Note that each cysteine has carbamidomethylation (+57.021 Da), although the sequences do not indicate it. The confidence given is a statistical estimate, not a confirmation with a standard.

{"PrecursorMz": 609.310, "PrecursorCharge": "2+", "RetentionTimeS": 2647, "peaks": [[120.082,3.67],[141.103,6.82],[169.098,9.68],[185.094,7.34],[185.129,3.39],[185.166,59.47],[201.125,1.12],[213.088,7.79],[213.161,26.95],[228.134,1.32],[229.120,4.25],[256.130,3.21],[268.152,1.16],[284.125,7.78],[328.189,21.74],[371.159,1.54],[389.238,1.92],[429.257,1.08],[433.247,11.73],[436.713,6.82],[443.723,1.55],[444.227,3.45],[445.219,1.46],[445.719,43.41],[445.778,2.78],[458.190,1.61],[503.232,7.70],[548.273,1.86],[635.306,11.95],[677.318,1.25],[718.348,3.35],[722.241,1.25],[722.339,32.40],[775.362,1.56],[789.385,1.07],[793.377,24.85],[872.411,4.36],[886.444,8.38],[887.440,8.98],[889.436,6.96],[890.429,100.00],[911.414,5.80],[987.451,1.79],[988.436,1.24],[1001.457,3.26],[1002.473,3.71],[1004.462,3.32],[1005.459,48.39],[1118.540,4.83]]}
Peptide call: VLN(+0.98)PASSSWQK
Certainty: very likely
Could also be: none close
Molecular formula: C54H84N14O18
Calculated mass: 1216.6088 Da
Intensity explained: 78%
Cleavages seen: 7 of 10
Residues whose order the peaks leave open: S8-K11
What each peak is:
169.10: internal-PA
185.17: a2
213.16: b2
328.19: b3
436.71: y8-18^2
444.23: y3-17
445.72: y8^2
503.23: y9^2
548.27: y4
635.31: y5
722.34: y6
775.36: y7-18
793.38: y7
872.41: y8-18
890.43: y8
987.45: y9-18
988.44: y9-17
1005.46: y9
1118.54: y10

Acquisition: The sample was taken from Homo sapiens. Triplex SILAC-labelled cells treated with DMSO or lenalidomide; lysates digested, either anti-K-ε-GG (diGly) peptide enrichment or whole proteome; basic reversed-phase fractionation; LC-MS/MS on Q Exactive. The sample: extract: whole proteome; method: triplex SILAC (light/medium/heavy), basic reversed-phase fractionation, Q Exactive; silac mix: light DMSO, medium lenalidomide 1 uM, heavy lenalidomide 10 uM; fraction: 22. The fragmentation method was HCD.